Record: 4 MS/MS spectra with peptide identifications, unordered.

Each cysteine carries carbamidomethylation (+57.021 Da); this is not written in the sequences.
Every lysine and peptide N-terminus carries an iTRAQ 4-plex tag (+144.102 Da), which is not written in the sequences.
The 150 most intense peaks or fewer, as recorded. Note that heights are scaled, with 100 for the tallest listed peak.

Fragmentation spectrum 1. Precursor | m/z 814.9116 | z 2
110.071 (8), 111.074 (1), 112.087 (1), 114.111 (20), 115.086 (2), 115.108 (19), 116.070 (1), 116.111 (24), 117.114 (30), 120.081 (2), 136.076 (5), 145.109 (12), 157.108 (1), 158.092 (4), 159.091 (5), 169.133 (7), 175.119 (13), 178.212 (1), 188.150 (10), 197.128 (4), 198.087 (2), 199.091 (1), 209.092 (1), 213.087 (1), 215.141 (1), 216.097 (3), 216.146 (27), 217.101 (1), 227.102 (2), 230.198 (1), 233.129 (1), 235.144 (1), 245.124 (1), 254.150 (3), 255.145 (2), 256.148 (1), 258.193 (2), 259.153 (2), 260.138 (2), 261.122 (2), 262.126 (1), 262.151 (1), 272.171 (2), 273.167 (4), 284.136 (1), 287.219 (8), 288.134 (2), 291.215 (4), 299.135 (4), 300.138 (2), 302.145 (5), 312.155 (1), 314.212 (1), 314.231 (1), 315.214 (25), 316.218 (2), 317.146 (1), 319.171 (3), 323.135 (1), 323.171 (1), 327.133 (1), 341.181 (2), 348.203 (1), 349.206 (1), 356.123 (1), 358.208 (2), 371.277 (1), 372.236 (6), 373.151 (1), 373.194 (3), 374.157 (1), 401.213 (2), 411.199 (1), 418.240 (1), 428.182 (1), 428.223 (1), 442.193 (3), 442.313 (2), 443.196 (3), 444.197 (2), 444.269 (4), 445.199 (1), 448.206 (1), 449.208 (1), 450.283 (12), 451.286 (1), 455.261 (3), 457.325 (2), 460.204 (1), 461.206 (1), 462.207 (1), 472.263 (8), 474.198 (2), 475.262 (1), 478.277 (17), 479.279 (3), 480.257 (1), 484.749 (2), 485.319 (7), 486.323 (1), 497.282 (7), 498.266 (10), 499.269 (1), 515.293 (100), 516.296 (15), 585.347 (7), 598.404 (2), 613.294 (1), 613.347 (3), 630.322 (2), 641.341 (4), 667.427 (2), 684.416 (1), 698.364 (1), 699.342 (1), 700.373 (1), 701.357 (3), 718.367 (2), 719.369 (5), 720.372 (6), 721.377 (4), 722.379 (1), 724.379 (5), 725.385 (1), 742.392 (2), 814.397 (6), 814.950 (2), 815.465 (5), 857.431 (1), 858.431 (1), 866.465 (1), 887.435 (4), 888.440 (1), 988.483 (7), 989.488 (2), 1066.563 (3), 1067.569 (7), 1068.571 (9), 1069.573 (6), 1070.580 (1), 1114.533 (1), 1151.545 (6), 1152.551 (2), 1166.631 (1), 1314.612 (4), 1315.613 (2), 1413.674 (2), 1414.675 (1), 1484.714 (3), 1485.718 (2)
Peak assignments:
Imm-R-NH3: 112.087
reporter: 114.111
reporter: 115.108
reporter: 116.111
reporter: 117.114
Imm-Y: 136.076
whole tag: 145.109
y1-H2O+: 157.108
y1-NH3+: 158.092
Imm-W: 159.091
int. PV-CO: 169.133
y1+: 175.119
a1+: 188.150
int. PV: 197.128
int. DP: 213.087
b1+: 216.146
y2-NH3+: 245.124
int. PVG: 254.150
int. TW-CO: 260.138
y2+: 262.151
a2+: 287.219
int. TW: 288.134
y3-NH3+: 302.145
int. DPV: 312.155
b2+: 315.214
b2+ 13C: 316.218
y3+: 319.171
int. YY: 327.133
int. PVGS: 341.181
int. WAD: 373.151
y4-NH3+: 401.213
y4+: 418.240
int. YYT: 428.182
a3+: 450.283
a3+ 13C: 451.286
int. TWAD: 474.198
b3+: 478.277
b3+ 13C: 479.279
y5-H2O+: 497.282
y5-NH3+: 498.266
y5-NH3+ 13C: 499.269
y5+: 515.293
y5+ 13C: 516.296
y6-NH3+: 613.294
a4+: 613.347
y6+: 630.322
b4+: 641.341
y7+: 701.357
b5-H2O+: 724.379
b5-H2O+ 13C: 725.385
b5+: 742.392
y8+: 887.435
y8+ 13C: 888.440
y9+: 988.483
y9+ 13C: 989.488
b8+: 1114.533
y10+: 1151.545
y10+ 13C: 1152.551
y11+: 1314.612
y11+ 13C: 1315.613
y12+: 1413.674
y12+ 13C: 1414.675
Rank 1: AVYYTWADPVGSR, confident
Mods: only the fixed ones; Precursor error: -1.8 ppm

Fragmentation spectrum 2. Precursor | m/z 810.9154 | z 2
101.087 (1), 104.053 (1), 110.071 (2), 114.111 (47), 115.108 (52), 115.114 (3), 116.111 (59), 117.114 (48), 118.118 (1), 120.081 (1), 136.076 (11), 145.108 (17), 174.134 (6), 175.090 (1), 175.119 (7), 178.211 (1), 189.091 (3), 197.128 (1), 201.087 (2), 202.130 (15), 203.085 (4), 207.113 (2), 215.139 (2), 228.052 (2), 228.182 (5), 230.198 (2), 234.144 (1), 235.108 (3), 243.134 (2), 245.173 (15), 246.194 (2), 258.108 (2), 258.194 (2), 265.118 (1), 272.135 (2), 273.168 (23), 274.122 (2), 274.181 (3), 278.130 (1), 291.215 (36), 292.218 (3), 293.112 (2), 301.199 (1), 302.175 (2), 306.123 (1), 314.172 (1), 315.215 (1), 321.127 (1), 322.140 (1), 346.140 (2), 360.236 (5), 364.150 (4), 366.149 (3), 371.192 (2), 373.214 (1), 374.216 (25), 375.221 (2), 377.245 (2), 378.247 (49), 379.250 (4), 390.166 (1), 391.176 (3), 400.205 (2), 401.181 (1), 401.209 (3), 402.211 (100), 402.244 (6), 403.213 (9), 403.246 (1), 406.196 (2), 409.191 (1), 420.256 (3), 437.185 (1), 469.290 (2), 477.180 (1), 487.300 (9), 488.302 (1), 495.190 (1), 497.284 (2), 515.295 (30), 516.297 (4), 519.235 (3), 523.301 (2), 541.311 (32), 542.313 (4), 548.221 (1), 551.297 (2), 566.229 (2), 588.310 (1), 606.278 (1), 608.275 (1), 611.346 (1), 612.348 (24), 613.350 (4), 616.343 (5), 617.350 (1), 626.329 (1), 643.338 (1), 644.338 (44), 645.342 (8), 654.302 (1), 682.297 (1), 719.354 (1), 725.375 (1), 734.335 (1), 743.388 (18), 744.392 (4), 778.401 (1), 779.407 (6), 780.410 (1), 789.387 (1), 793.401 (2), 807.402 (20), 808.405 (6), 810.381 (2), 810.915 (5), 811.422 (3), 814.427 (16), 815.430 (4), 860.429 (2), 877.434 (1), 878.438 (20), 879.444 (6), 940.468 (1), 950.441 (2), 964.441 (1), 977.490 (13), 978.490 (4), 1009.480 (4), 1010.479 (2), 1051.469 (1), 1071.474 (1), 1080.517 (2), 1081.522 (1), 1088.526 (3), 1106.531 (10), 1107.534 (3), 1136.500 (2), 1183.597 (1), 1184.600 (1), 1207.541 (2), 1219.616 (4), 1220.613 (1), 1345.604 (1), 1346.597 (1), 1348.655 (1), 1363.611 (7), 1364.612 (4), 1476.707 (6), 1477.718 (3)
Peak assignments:
Imm-M: 104.053
reporter: 114.111
reporter: 115.108
reporter: 115.114
reporter: 116.111
reporter: 117.114
reporter 13C: 118.118
Imm-Y: 136.076
whole tag: 145.108
a1+: 174.134
int. AM-CO: 175.090
int. AE: 201.087
b1+: 202.130
int. AM: 203.085
int. YA-CO: 207.113
int. EI-CO: 215.139
int. YA: 235.108
int. EI: 243.134
a2+: 245.173
int. EY-CO: 265.118
b2+: 273.168
int. AMA: 274.122
y1+: 291.215
y1+ 13C: 292.218
int. EY: 293.112
int. AEI: 314.172
int. AYS: 322.140
int. EYA-H2O: 346.140
y2-H2O+: 360.236
int. EYA: 364.150
int. YAM: 366.149
a3+: 374.216
a3+ 13C: 375.221
y2+: 378.247
y2+ 13C: 379.250
b3+: 402.211
b3+ 13C: 403.213
int. IEY: 406.196
int. YAMA: 437.185
a4+: 487.300
a4+ 13C: 488.302
int. EYAM: 495.190
b4-H2O+: 497.284
b4+: 515.295
b4+ 13C: 516.297
y3-H2O+: 523.301
y3+: 541.311
y3+ 13C: 542.313
y4+: 612.348
y4+ 13C: 613.350
a5+: 616.343
a5+ 13C: 617.350
b5-H2O+: 626.329
b5+: 644.338
b5+ 13C: 645.342
y5-H2O+: 725.375
y5+: 743.388
y5+ 13C: 744.392
a6+: 779.407
a6+ 13C: 780.410
b6-H2O+: 789.387
b6+: 807.402
b6+ 13C: 808.405
precursor++: 810.915
precursor++ 13C: 811.422
y6+: 814.427
y6+ 13C: 815.430
b7-H2O+: 860.429
b7+: 878.438
b7+ 13C: 879.444
y7+: 977.490
y7+ 13C: 978.490
b8+: 1009.480
b8+ 13C: 1010.479
b9+: 1080.517
b9+ 13C: 1081.522
y8-H2O+: 1088.526
y8+: 1106.531
y8+ 13C: 1107.534
y9+: 1219.616
y9+ 13C: 1220.613
y10+: 1348.655
Rank 1: GAEIEYAMAYSK, confident
Mods: only the fixed ones; Precursor error: +3.3 ppm

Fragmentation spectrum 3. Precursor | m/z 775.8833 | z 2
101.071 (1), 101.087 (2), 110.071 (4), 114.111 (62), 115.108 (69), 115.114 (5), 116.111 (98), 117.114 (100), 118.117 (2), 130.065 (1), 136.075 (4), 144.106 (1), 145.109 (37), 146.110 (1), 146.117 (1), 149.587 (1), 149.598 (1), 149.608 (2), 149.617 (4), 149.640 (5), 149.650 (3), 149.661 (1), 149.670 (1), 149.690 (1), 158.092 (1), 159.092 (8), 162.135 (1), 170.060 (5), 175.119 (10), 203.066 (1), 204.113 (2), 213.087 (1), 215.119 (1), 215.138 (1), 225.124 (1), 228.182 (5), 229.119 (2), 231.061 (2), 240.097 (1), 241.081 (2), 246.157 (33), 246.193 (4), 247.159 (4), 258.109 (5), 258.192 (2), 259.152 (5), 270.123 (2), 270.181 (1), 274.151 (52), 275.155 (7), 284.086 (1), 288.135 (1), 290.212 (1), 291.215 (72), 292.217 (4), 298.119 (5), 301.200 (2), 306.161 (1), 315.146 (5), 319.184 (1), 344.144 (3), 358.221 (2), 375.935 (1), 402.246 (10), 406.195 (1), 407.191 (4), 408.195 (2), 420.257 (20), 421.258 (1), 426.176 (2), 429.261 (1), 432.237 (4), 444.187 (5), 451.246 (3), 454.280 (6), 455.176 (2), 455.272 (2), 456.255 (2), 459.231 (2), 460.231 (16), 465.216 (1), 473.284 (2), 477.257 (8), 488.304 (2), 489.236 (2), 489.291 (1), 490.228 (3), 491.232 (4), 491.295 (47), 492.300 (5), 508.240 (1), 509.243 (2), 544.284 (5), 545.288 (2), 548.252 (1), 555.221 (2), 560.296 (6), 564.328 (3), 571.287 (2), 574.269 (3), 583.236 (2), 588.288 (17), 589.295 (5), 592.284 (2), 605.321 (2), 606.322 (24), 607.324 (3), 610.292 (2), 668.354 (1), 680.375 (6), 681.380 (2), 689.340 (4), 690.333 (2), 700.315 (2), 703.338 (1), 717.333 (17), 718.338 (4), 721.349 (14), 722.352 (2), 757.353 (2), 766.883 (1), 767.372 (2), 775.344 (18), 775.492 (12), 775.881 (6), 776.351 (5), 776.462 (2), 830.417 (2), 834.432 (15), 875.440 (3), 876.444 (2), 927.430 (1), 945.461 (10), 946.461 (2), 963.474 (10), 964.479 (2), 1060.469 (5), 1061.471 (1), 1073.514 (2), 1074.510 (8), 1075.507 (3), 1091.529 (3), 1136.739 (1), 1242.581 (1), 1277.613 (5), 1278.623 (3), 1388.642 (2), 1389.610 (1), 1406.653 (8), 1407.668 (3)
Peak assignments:
Imm-Q: 101.071
reporter: 114.111
reporter: 115.108
reporter: 115.114
reporter: 116.111
reporter: 117.114
reporter 13C: 118.117
whole tag: 145.109
Imm-W: 159.092
int. DD-CO: 203.066
int. LD: 229.119
int. DD: 231.061
int. QE-H2O: 240.097
a1+: 246.157
a1+ 13C: 247.159
int. QE: 258.109
b1+: 274.151
b1+ 13C: 275.155
y1+: 291.215
y1+ 13C: 292.217
int. WQ: 315.146
int. LDD: 344.144
y2-H2O+: 402.246
y2+: 420.257
y2+ 13C: 421.258
int. WQE-H2O: 426.176
a2+: 432.237
int. WQE: 444.187
b2+: 460.231
y3-H2O+: 473.284
y3+: 491.295
y3+ 13C: 492.300
a3+: 560.296
b3+: 588.288
b3+ 13C: 589.295
y4+: 606.322
y4+ 13C: 607.324
a4+: 689.340
y5-H2O+: 703.338
b4+: 717.333
b4+ 13C: 718.338
y5+: 721.349
y5+ 13C: 722.352
precursor-H2O++: 766.883
precursor-NH3++: 767.372
precursor++: 775.881
b5+: 830.417
y6+: 834.432
b6-H2O+: 927.430
y7+: 963.474
y7+ 13C: 964.479
b7+: 1060.469
b7+ 13C: 1061.471
y8-H2O+: 1073.514
y8-NH3+: 1074.510
y8-NH3+ 13C: 1075.507
y8+: 1091.529
y9+: 1277.613
y9+ 13C: 1278.623
Rank 1: EWQELDDAEK, confident
Mods: only the fixed ones; Precursor error: +1.1 ppm

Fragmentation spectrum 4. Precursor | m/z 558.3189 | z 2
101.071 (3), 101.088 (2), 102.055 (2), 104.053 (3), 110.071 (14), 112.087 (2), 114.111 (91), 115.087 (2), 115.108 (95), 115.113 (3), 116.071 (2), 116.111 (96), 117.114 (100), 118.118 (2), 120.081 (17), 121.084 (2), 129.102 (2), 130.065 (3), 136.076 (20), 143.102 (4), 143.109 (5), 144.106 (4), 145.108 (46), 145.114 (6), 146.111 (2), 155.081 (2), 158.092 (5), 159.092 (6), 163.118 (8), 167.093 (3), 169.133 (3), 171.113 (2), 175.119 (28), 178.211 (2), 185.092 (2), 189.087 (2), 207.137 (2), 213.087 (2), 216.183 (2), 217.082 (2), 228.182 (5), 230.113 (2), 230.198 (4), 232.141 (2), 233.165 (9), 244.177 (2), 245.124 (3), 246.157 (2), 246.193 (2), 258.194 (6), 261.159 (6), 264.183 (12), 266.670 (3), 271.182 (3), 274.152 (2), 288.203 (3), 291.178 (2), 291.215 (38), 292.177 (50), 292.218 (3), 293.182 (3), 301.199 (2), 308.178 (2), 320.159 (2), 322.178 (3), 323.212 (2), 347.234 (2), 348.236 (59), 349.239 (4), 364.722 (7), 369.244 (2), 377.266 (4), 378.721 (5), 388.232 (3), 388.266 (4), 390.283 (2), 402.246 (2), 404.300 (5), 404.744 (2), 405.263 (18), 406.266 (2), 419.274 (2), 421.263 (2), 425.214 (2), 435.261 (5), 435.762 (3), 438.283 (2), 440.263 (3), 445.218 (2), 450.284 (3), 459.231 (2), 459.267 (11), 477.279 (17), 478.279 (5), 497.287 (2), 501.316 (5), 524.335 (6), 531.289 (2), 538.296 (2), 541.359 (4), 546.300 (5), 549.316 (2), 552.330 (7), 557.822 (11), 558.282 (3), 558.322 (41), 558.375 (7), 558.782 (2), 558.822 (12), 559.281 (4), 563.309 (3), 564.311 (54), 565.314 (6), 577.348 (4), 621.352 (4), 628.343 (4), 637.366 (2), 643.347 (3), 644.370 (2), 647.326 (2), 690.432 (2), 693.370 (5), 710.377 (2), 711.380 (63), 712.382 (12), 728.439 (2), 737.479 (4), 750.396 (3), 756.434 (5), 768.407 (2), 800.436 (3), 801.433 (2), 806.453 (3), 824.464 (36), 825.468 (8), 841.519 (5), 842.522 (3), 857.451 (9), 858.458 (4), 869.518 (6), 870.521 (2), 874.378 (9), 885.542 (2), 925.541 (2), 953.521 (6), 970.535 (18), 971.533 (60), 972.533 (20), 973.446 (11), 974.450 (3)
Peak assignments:
Imm-E: 102.055
reporter: 114.111
reporter: 115.108
reporter: 115.113
reporter: 116.111
reporter: 117.114
reporter 13C: 118.118
Imm-F: 120.081
Imm-F 13C: 121.084
whole tag: 145.108
whole tag 13C: 146.111
int. SE-CO: 189.087
int. SE: 217.082
int. IF-CO: 233.165
int. IF: 261.159
a1+: 264.183
y1+: 291.215
b1+: 292.177
y1+ 13C: 292.218
b1+ 13C: 293.182
y2+: 348.236
y2+ 13C: 349.239
a2+: 377.266
b2+: 405.263
b2+ 13C: 406.266
y3-H2O+: 459.267
y3+: 477.279
y3+ 13C: 478.279
a3+: 524.335
y4-H2O+: 546.300
precursor-H2O++: 549.316
b3+: 552.330
precursor++: 558.322
precursor++ 13C: 558.822
y4+: 564.311
y4+ 13C: 565.314
b4-H2O+: 621.352
y5-H2O+: 693.370
y5+: 711.380
y5+ 13C: 712.382
b5-H2O+: 750.396
b5+: 768.407
y6-H2O+: 806.453
y6+: 824.464
y6+ 13C: 825.468
Rank 1: FIFSEGK, confident
Mods: only the fixed ones; Precursor error: -3.0 ppm

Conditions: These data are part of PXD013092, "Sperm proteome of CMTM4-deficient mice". This sample is of Mus musculus origin. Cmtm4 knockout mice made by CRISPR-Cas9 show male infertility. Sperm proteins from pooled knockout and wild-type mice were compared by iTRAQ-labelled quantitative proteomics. The sample: material: sperm; itraq mix: Cmtm4 knockout and wild type. The proteins had been digested by trypsin. The peptides were measured on Q Exactive.